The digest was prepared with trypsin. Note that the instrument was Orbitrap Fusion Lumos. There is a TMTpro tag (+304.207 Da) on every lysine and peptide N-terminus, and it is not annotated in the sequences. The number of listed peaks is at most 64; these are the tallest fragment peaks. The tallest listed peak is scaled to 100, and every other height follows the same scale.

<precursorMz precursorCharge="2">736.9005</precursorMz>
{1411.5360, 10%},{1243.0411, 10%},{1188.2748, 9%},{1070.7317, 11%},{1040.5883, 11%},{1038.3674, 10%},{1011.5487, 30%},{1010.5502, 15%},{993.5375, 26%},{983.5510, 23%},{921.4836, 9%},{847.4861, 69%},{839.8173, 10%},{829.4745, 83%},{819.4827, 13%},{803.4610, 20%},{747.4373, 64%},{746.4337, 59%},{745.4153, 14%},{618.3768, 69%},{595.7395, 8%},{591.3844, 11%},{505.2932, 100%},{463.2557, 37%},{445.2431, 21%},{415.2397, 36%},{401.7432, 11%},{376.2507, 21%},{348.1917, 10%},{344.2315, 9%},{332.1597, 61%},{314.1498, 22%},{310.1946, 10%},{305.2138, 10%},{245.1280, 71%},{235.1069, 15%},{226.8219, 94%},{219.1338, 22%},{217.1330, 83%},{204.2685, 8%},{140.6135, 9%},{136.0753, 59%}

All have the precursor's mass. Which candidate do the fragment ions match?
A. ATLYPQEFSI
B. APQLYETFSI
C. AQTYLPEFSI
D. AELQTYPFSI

Selected: D, AELQTYPFSI. b and y ions that find a matching peak: 2 for A, 2 for B, 2 for C and 8 for D.

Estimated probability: 99%
Assigned peaks: [(136.08, "imm. Y"), (217.13, "PF-CO internal"), (219.13, "y2"), (235.11, "FS internal"), (245.13, "PF internal"), (305.21, "cleaved tag"), (314.15, "PFS-H2O internal"), (332.16, "PFS internal"), (348.19, "y3-H2O"), (376.25, "b1"), (445.24, "y4-H2O"), (463.26, "y4"), (505.29, "b2"), (618.38, "b3"), (746.43, "b4"), (819.48, "a5"), (829.47, "b5-H2O"), (847.49, "b5"), (1010.55, "b6")]